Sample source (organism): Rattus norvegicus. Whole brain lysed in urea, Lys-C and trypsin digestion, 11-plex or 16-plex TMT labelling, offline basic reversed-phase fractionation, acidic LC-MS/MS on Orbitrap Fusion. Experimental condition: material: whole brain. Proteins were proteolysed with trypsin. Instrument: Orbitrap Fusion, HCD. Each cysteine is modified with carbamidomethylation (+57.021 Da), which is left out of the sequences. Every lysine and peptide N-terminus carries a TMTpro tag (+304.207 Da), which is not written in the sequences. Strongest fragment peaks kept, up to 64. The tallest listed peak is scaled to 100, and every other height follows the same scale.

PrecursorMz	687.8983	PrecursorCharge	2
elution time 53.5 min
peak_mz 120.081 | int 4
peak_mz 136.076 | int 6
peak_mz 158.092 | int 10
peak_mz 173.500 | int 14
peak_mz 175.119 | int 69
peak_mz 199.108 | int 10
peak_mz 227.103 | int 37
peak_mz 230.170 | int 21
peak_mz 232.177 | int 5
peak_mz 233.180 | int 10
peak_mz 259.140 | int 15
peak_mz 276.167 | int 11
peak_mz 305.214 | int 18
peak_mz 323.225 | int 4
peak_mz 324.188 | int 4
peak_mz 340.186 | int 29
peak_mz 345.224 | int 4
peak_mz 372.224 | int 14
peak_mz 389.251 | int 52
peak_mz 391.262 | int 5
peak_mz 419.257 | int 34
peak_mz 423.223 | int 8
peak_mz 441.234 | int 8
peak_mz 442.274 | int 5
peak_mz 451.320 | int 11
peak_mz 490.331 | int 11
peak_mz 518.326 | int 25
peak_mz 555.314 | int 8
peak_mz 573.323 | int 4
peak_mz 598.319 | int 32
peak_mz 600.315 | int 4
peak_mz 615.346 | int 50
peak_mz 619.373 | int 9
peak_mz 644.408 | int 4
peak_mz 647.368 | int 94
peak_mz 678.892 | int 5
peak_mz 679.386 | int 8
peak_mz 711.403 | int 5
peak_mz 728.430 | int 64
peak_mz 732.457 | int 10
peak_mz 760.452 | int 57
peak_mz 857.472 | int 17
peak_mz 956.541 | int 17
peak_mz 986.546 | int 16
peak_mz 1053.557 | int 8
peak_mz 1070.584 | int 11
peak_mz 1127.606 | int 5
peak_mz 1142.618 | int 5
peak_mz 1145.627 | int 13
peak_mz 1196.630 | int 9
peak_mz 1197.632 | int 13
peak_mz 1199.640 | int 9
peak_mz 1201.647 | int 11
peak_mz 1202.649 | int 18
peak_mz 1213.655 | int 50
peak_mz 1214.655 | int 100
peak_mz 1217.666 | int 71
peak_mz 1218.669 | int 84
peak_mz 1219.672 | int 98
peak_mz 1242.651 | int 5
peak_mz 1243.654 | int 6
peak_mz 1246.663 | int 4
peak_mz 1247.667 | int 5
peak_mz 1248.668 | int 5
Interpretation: NVEIPELTR
Confidence in the match: firm, 99%
Molecular formula: C54[13C]7H104N14[15N]2O19
Matched intensity: 53%
Bonds covered: 7 of 8
Species: Rattus norvegicus
Residues whose order the peaks leave open: P5-E6
Peak labels:
y1-17 158.092
y1 175.119
internal-PE-28 199.108
internal-PE 227.103
y2-17 259.140
y2 276.167
intact tag 305.214
internal-EIP 340.186
y3-17 372.224
y3 389.251
a1 391.262
b1 419.257
internal-PELT 441.234
a2 490.331
b2 518.326
y5-17 598.319
y5 615.346
a3 619.373
b3 647.368
prec-18^2+ 678.892
prec-17^2+ 679.386
y6-17 711.403
y6 728.430
a4 732.457
b4 760.452
y7 857.472
y8 956.541
b6 986.546